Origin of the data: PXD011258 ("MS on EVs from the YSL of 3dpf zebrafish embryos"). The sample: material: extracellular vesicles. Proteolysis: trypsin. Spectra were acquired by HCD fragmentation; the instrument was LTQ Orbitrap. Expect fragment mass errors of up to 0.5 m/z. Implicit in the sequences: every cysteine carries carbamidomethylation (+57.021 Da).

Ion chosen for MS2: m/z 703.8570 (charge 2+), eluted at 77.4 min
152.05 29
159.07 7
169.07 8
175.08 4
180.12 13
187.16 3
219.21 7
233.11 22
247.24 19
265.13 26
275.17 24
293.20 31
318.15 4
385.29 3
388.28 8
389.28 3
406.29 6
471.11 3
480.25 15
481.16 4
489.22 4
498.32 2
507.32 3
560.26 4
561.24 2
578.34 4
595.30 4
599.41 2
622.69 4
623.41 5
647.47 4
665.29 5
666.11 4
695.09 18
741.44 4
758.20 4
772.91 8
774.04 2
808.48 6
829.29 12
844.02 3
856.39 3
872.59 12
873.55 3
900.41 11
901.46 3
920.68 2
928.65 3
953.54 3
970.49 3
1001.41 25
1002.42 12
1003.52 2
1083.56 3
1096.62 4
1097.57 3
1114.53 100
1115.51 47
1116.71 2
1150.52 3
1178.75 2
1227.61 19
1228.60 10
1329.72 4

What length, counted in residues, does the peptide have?
It has 12 residues.

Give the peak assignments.
175.08: y1 +R | 480.25: y4 +TGF | 595.30: y5 +D | 829.29: y7 +AY | 900.41: y8 +A | 1001.41: y9 +T | 1114.53: y10 +L | 1227.61: y11 +I | 180.12: b1 +(+42.01)-H | 293.20: b2 +I | 406.29: b3 +L | 507.32: b4 +T | 578.34: b5 +A | 1096.62: y10-H2O | 275.17: b2-H2O | 388.28: b3-H2O | 489.22: b4-H2O | 560.26: b5-H2O | 152.05: a1 | 265.13: a2 | 695.09: precursor-H2O²⁺ | 389.28: b3-H2O+i | 481.16: y4+i | 901.46: y8+i | 1002.42: y9+i | 1115.51: y10+i | 1228.60: y11+i

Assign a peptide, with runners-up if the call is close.
(+42.01)-HILTAAYDTGFR
Confidence: 0.85

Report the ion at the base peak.
At m/z 1114.53: y10, corresponding to the last 10 residues (LTAAYDTGFR), charge 1+.

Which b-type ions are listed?
b1, b2, b3, b4 and b5.